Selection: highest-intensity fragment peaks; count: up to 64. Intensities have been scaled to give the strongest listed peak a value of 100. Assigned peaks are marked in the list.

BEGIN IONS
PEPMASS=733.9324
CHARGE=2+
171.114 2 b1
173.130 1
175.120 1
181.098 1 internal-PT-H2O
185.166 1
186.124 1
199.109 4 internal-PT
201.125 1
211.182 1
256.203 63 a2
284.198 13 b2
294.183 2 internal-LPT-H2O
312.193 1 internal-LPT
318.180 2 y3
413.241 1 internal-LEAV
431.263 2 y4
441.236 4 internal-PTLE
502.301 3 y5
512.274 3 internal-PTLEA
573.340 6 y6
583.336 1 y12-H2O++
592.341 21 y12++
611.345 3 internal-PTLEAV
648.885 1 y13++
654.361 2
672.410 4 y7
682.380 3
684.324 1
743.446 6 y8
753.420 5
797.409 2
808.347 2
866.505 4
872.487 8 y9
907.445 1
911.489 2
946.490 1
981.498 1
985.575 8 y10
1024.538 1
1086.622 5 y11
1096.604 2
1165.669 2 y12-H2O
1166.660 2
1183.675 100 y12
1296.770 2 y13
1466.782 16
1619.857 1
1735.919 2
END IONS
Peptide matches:
#1 [+57.0215]-ILPTLEAVAALGNK, 0.80
Observed mass: 1465.850 Da

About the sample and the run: Derived from Homo sapiens. Enzymatic digestion was performed using trypsin. Which instrument? Orbitrap Exploris 480. Fragment m/z values are singly charged equivalents where a charge could be assigned, and as recorded otherwise.